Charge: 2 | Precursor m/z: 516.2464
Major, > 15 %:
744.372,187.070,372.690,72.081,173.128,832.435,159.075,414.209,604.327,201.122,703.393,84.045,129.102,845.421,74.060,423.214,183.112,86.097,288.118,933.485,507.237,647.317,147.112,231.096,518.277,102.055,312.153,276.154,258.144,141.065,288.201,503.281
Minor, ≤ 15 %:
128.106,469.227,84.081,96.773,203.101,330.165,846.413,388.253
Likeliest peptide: GETPELEEK
Estimated confidence: secure
Next best: none
Formula: C43H70N10O19
Share of listed intensity explained: 64%
Backbone bonds with an ion: 6 of 8
Precursor neutral mass: 1030.478 Da
Order not fixed by the main ion series: G1-E2, L6-E7
Interpreted peaks:
74.060  imm(T)
84.045  imm(E-H2O)
84.081  imm(K-NH3)
86.097  imm(L/I)
102.055  imm(E)
129.102  y1-H2O+
147.112  y1+
159.075  a2+
187.070  b2+
203.101  internal ET-CO
231.096  internal ET
258.144  y2-H2O+
276.154  y2+
288.118  b3+
372.690  y6++
414.209  y7-H2O++
423.214  y7++
469.227  internal PELE
507.237  precursor-H2O++
518.277  y4+
647.317  y5+
744.372  y6+
845.421  y7+
Apparently also in the isolation window: VTEVTDQLK (2+), giving b2+ 201.122, b3+ 330.165, y3+ 388.253, y4+ 503.281, y5+ 604.327, y6+ 703.393, y7+ 832.435, y8+ 933.485

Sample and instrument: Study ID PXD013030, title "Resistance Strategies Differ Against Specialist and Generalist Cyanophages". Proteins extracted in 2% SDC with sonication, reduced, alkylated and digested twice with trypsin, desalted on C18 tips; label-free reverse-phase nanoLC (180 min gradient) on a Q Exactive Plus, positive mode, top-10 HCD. The sample: organism: Synechococcus; treatment: cyanophage infection. Digested with trypsin. Spectra were acquired by HCD fragmentation.